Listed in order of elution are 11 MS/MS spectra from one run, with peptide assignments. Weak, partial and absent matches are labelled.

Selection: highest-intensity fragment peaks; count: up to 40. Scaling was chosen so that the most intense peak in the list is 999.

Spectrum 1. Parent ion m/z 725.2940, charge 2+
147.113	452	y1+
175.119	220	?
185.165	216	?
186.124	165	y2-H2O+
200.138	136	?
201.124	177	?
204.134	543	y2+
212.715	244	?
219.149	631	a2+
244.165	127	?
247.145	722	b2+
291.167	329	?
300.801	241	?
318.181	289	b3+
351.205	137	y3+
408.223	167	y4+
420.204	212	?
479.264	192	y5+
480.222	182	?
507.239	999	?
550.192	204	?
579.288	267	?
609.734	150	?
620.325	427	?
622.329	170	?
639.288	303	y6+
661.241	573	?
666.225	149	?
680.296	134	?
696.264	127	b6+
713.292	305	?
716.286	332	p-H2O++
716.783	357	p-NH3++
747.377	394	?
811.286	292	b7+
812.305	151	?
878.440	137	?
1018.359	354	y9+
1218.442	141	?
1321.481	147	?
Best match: VFANPEDC[Carbamidomethyl]AGFGK + a calcium ion in place of two protons (+37.947 Da) (site open), good, 90%
From protein: Microsomal glutathione S-transferase 1 (Mgst1, P08011)

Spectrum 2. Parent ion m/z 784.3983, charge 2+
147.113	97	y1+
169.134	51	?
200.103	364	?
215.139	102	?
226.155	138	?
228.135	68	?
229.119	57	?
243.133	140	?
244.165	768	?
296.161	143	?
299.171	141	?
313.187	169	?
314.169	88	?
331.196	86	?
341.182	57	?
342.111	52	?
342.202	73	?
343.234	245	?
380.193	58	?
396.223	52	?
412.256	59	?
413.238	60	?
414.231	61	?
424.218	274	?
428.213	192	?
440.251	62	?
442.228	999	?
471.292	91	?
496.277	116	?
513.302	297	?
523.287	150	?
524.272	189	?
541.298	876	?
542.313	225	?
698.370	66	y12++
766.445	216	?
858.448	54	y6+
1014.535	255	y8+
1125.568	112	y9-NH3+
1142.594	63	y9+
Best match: GDGPVQGVIH[Carbamidomethyl]FEQK, speculative, 35%

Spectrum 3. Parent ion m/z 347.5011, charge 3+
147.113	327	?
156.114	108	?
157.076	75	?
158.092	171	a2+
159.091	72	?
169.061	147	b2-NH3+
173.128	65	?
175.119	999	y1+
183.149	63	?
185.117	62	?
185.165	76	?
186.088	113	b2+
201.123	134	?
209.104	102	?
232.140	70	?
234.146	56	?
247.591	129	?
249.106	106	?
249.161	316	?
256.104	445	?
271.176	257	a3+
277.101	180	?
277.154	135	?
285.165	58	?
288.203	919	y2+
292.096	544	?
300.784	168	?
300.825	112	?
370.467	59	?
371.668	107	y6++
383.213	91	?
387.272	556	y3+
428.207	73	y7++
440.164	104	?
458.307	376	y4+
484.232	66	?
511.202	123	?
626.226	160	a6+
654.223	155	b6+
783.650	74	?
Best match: GQIMDAVIR plus a calcium ion in place of two protons (+37.947 Da), site not determined, good, 90%
From protein: Catechol O-methyltransferase (Comt, P22734)

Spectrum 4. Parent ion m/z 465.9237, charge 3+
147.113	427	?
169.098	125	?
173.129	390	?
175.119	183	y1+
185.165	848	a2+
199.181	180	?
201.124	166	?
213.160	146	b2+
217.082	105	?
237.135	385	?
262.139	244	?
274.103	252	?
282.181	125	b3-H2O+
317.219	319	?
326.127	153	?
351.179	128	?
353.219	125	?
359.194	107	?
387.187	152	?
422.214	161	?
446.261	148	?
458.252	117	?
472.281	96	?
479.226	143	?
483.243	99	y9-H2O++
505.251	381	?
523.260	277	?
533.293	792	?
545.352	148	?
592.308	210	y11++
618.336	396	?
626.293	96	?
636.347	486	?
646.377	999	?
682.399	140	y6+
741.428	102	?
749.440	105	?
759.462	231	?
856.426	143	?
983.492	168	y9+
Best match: VISLS[Formyl]GEHSIIGR, tentative, 40%

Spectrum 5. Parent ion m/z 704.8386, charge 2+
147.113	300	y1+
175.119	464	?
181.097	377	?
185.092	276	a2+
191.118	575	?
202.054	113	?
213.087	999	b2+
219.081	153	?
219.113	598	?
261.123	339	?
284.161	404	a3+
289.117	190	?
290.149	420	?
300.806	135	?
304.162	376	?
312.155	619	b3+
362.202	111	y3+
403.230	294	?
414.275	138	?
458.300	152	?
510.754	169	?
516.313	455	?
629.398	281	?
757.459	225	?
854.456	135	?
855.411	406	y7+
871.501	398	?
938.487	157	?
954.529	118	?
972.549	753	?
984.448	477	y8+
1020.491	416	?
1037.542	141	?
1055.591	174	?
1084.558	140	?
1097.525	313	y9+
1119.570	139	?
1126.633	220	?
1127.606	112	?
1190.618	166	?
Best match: [Delta:H(2)C(2)]-EGVIEC[Carbamidomethyl]SFVQSK, good, 90%
Modified residues: an acetaldehyde adduct on the N-terminus and carbamidomethylation on C6
Monoisotopic mass: 1407.6704 Da
Precursor error: -5.5 ppm
Cleavages seen: 6 of 11
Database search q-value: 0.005

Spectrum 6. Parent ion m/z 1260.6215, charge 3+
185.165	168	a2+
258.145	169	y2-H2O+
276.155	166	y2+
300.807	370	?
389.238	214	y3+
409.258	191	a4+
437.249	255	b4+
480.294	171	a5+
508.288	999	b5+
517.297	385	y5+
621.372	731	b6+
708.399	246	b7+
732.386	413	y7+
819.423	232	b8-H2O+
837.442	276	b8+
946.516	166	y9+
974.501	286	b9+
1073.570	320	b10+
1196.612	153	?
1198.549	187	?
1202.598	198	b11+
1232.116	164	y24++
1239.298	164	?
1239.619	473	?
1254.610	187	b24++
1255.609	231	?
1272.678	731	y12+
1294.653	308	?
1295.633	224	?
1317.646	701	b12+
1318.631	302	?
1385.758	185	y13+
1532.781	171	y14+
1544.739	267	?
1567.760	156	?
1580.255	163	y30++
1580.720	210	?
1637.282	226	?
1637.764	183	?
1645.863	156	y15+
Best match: VISHAISEHVEDAGVHSGDATLM[Oxidation]LPTQTISQGAIEK and a sodium ion in place of a proton (+21.982 Da), position not fixed by the fragments, good, 90%
From protein: Carbamoyl-phosphate synthase [ammonia], mitochondrial (Cps1, P07756)

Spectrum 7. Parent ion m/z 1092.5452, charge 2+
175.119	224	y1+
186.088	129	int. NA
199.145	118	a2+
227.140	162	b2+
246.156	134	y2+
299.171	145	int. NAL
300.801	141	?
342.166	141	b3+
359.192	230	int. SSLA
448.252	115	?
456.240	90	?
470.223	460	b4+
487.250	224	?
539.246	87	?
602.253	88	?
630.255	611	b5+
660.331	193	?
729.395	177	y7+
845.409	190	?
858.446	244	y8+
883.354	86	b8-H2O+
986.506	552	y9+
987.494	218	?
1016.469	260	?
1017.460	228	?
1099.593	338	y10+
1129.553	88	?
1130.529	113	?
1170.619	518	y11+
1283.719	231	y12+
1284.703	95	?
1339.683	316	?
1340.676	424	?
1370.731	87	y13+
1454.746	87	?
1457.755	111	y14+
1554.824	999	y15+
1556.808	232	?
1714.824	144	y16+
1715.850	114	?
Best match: [Delta:H(2)C(2)]-ISDQC[Carbamidomethyl]PSSLAIQENANALAR, good, 90%
Modified residues: an acetaldehyde adduct on the N-terminus and carbamidomethylation on C5
Monoisotopic mass: 2183.0641 Da
Precursor error: +5.4 ppm
Cleavages seen: 14 of 19
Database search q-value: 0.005
From protein: Fructose-bisphosphate aldolase B (Aldob, P00884)

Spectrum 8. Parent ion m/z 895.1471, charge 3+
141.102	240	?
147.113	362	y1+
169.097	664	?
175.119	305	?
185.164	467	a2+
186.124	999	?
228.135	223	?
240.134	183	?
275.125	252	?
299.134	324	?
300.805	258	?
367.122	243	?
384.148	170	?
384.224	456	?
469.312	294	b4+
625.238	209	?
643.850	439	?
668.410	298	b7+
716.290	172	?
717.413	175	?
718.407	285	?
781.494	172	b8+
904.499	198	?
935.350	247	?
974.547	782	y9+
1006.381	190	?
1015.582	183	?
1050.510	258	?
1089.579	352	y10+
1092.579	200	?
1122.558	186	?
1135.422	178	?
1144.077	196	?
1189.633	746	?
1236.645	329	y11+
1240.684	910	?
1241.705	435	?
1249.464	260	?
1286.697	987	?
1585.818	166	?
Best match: LVK[Carbamidomethyl]AGAAIVGVNC[Carbamidomethyl]HFDPSTSLQTIK, speculative, 20% or [Carbamidomethyl]-LVKAGAAIVGVNC[Carbamidomethyl]HFDPSTSLQTIK, speculative, 15%
The fragments leave the site open.

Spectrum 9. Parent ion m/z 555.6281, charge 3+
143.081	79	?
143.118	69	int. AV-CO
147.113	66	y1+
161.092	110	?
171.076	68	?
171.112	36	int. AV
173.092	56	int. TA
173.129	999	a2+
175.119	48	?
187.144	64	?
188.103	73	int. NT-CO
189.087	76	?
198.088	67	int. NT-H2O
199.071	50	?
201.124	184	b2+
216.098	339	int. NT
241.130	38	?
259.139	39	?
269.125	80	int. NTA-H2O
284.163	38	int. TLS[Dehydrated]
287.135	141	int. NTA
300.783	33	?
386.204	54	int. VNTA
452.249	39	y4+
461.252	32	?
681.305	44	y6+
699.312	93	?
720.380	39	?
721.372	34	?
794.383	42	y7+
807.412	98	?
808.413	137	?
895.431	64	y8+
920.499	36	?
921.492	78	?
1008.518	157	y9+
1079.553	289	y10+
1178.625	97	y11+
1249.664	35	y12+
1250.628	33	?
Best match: TVNTAVALTLS[Dehydrated]C[Carbamidomethyl]FGTK, tentative, 45% or TVNTAVALT[Dehydrated]LSC[Carbamidomethyl]FGTK, speculative, 30%
The fragments leave the site open.

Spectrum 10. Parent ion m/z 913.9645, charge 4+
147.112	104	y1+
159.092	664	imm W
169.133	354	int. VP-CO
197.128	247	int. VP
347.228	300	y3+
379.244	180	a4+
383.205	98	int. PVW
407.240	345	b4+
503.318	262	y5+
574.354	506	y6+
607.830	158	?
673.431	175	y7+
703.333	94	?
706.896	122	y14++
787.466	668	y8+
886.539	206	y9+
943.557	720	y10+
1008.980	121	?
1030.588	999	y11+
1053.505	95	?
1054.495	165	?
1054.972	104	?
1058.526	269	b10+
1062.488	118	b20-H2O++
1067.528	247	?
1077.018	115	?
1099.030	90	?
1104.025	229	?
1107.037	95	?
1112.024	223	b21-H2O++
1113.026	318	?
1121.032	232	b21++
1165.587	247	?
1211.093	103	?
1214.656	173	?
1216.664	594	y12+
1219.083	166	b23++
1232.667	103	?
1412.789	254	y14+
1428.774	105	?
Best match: LGVHPLSC[Carbamidomethyl]HGW[Oxidation]VLGEHGDSSVPVWSGVNVAGVSLK, speculative, 25% or LGVHPLSC[Carbamidomethyl]HGWVLGEH[Oxidation]GDSSVPVWSGVNVAGVSLK, speculative, 5%
The fragments leave the site open.

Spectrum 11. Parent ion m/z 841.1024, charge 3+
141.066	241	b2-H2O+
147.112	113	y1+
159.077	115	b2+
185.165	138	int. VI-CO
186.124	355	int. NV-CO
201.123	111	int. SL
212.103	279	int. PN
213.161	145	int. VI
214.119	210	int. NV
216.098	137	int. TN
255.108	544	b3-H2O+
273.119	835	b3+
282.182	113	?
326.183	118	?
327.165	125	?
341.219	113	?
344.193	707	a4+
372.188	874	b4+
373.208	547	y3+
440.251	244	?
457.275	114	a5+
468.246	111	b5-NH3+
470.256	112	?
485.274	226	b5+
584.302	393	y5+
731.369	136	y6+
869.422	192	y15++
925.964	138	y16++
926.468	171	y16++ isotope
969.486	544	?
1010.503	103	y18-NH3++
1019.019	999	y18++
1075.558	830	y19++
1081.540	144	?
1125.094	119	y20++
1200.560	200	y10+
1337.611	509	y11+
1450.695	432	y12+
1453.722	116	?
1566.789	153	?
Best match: GTNVIVSLSSILHD[Dehydrated]DKEFPNPEK, tentative, 40% or GTNVIVSLSSILHDD[Dehydrated]KEFPNPEK, tentative, 40% or GTNVIVSLSSILHDDKE[Dehydrated]FPNPEK, speculative, 10%
The fragments leave the site open.
From protein: Cytochrome P450 2C11 (Cyp2c11, P08683)

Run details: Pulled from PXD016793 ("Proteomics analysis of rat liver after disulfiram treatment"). Material from Rattus norvegicus was analysed. The study asks how long-term dietary disulfiram changes the liver proteome in relation to its anti-obesity effects. Male Sprague-Dawley rats were fed standard diet alone or supplemented with a low or high dose of disulfiram for 12 weeks (8 per group). Livers were analysed by label-free proteomics. The sample: strain: Sprague-Dawley; material: liver; treatment: disulfiram; dose: 100 mg/kg body weight; medium: standard diet; time: 12 weeks. Digested with trypsin. Run on Q Exactive, fragmented with HCD.